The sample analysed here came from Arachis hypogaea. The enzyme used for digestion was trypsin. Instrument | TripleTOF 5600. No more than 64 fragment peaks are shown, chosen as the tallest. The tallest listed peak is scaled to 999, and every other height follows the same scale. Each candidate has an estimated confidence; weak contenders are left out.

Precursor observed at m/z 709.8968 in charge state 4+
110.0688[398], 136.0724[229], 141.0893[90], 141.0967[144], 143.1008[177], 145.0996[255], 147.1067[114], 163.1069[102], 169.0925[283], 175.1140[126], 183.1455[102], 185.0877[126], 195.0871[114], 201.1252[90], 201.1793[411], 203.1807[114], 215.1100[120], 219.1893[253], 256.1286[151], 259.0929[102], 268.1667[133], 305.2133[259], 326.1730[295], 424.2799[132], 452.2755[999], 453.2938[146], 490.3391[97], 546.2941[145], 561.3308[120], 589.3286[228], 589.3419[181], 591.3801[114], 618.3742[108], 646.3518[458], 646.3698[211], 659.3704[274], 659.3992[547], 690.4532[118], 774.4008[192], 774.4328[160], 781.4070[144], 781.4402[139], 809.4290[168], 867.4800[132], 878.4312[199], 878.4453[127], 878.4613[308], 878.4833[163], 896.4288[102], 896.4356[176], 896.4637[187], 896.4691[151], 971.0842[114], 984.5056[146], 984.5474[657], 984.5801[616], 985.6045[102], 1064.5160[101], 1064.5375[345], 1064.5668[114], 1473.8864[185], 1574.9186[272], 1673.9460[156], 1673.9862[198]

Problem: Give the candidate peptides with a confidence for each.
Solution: [iTRAQ8plex]-FHGYSPAVVTGK[iTRAQ8plex]PIDLGGSLGR, almost certain, 99%

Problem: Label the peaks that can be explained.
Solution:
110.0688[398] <immonium H>, 136.0724[229] <unknown>, 141.0893[90] <unknown>, 141.0967[144] <unknown>, 143.1008[177] <unknown>, 145.0996[255] <unknown>, 147.1067[114] <unknown>, 163.1069[102] <unknown>, 169.0925[283] <unknown>, 175.1140[126] <unknown>, 183.1455[102] <unknown>, 185.0877[126] <unknown>, 195.0871[114] <unknown>, 201.1252[90] <unknown>, 201.1793[411] <unknown>, 203.1807[114] <unknown>, 215.1100[120] <y2-NH3>, 219.1893[253] <unknown>, 256.1286[151] <internal-SPA>, 259.0929[102] <unknown>, 268.1667[133] <internal-PAV>, 305.2133[259] <whole tag>, 326.1730[295] <internal-PID>, 424.2799[132] <a1>, 452.2755[999] <b1>, 453.2938[146] <unknown>, 490.3391[97] <unknown>, 546.2941[145] <y6>, 561.3308[120] <unknown>, 589.3286[228] <unknown>, 589.3419[181] <b2>, 591.3801[114] <internal-TGK[iTRAQ8plex]>, 618.3742[108] <a3>, 646.3518[458] <unknown>, 646.3698[211] <b3>, 659.3704[274] <y7>, 659.3992[547] <unknown>, 690.4532[118] <unknown>, 774.4008[192] <y8>, 774.4328[160] <unknown>, 781.4070[144] <unknown>, 781.4402[139] <unknown>, 809.4290[168] <b4>, 867.4800[132] <unknown>, 878.4312[199] <unknown>, 878.4453[127] <b5-H2O>, 878.4613[308] <unknown>, 878.4833[163] <unknown>, 896.4288[102] <unknown>, 896.4356[176] <unknown>, 896.4637[187] <b5>, 896.4691[151] <unknown>, 971.0842[114] <y17 2+>, 984.5056[146] <unknown>, 984.5474[657] <y10>, 984.5801[616] <unknown>, 985.6045[102] <unknown>, 1064.5160[101] <unknown>, 1064.5375[345] <b7>, 1064.5668[114] <unknown>, 1473.8864[185] <y12>, 1574.9186[272] <y13>, 1673.9460[156] <unknown>, 1673.9862[198] <y14>

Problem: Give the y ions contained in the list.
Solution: y6, y7, y8, y10, y12, y13, y14 and y17.

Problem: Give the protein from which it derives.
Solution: Glutamate dehydrogenase (Ahy_A06g029260, A0A445CSV5), residues 160 to 181; the same sequence is also encoded elsewhere (other genes: 1).

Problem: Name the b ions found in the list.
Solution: b1, b2, b3, b4, b5 and b7.

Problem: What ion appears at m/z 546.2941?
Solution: The annotation at m/z 546.2941 is y6, which stands for the last 6 residues (GGSLGR), charge 1+.